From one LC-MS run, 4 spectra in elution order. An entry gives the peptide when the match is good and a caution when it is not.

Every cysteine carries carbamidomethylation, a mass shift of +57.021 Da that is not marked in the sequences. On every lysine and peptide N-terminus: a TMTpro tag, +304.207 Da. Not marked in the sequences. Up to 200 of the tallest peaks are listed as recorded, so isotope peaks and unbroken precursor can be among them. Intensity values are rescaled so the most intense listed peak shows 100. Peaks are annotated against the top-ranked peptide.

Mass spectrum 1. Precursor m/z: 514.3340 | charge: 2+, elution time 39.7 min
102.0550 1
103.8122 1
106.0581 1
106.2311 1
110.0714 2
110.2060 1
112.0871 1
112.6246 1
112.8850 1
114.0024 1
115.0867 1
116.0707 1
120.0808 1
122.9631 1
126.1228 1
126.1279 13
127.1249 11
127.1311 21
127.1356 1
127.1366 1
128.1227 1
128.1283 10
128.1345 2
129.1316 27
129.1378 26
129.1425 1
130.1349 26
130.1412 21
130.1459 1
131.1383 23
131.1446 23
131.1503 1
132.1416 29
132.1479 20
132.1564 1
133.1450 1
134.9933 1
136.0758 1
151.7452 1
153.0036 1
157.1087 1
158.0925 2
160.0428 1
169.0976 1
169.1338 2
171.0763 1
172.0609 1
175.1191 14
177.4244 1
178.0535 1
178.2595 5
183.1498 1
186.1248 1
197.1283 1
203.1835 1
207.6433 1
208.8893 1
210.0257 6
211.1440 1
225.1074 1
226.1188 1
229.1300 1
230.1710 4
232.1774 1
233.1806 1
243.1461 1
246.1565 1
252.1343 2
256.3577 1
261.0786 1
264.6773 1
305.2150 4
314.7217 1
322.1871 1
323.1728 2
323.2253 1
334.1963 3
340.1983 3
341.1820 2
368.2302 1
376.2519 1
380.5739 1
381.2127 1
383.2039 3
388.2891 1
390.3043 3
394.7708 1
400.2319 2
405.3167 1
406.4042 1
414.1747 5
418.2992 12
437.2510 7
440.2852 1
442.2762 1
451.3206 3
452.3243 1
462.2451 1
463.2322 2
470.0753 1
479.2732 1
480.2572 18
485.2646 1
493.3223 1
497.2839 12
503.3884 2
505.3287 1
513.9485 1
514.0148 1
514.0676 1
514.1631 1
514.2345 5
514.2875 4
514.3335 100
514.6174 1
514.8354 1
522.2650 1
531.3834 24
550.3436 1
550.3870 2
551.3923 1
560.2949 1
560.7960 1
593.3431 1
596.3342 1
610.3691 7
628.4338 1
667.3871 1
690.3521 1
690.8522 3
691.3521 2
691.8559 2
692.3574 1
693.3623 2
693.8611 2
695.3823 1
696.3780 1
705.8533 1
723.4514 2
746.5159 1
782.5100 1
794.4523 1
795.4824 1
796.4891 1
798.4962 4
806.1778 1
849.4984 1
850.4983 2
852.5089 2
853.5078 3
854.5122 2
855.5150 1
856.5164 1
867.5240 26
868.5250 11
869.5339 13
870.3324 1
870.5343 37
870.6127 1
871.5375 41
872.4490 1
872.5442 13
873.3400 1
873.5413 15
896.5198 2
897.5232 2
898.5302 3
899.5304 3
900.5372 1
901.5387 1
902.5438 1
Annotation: y1 +R 175.1191, y2 +A 246.1565, y4 +PG 400.2319, y5 +P 497.2839, y6 +L 610.3691, b1 +L 418.2992, b2 +L 531.3834, b3 +P 628.4338, b5 +PG 782.5100, y1-18 157.1087, y1-17 158.0925, y2-17 229.1300, y4-17 383.2039, y5-17 480.2572, y6-17 593.3431, a1 390.3043, a2 503.3884, precursor-18(2+) 505.3287, precursor(2+) 514.3335, PGA internal 226.1188, PPG internal 252.1343, PPGA internal 323.1728, immonium R-17 112.0871, whole tag 305.2150, tag reporter 126.1228, tag reporter 126.1279, tag reporter 127.1249, tag reporter 127.1311, tag reporter 127.1356, tag reporter 127.1366, tag reporter 128.1227, tag reporter 128.1283, tag reporter 128.1345, tag reporter 129.1316, tag reporter 129.1378, tag reporter 129.1425, tag reporter 130.1349, tag reporter 130.1412, tag reporter 130.1459, tag reporter 131.1383, tag reporter 131.1446, tag reporter 131.1503, tag reporter 132.1416, tag reporter 132.1479, tag reporter 133.1450, precursor(2+) 13C 514.8354
Peptide call: LLPPGAR [35%]

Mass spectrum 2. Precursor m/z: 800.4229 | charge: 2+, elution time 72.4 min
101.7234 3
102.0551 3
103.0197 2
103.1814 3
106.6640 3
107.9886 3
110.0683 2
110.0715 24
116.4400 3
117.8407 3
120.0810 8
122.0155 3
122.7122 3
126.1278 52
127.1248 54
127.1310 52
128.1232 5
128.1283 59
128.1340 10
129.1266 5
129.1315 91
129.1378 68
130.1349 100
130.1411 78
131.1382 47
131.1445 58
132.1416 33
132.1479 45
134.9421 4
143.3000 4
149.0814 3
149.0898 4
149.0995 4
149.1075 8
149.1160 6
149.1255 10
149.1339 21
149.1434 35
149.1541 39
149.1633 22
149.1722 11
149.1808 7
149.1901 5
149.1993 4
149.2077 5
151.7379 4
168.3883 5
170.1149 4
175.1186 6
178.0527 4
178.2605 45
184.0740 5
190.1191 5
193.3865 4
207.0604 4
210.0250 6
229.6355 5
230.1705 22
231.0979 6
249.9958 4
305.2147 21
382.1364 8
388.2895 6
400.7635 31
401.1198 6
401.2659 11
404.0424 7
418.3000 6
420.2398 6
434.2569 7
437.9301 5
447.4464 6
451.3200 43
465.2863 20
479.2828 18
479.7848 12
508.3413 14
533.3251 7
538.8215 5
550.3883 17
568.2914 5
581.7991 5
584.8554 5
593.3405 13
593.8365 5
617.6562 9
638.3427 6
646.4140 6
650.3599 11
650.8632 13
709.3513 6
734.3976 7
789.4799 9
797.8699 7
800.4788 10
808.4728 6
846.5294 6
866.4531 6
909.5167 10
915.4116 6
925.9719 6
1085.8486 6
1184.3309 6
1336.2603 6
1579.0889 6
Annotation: no assignments
Peptide call: unassigned

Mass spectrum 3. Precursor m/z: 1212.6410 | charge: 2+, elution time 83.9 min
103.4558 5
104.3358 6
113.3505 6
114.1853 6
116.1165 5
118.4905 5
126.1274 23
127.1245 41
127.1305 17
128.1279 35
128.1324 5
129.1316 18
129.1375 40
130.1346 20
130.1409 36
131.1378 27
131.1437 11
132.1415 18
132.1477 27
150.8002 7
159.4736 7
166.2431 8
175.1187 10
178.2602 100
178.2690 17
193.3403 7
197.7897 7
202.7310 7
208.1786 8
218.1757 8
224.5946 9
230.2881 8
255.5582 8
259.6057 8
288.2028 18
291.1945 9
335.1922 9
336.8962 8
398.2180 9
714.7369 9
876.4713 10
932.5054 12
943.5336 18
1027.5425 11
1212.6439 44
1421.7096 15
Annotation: no assignments
Peptide call: not identified

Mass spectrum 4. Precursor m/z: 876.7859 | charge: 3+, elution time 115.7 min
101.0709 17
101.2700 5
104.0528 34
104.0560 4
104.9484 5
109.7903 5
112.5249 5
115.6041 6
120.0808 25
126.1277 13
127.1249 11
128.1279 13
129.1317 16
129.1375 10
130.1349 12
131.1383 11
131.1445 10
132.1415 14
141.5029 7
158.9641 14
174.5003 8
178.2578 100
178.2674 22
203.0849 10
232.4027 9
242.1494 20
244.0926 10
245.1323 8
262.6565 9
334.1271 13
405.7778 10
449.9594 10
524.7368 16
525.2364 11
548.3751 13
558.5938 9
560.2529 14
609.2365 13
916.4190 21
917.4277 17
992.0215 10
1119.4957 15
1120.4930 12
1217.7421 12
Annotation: no assignments
Peptide call: none found

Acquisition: The sample is from Mus musculus. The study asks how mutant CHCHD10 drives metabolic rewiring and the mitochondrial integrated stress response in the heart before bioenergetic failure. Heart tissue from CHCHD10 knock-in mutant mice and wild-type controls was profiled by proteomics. Sample details: material: heart. The protease here was trypsin. Instrument: Orbitrap Fusion Lumos, HCD.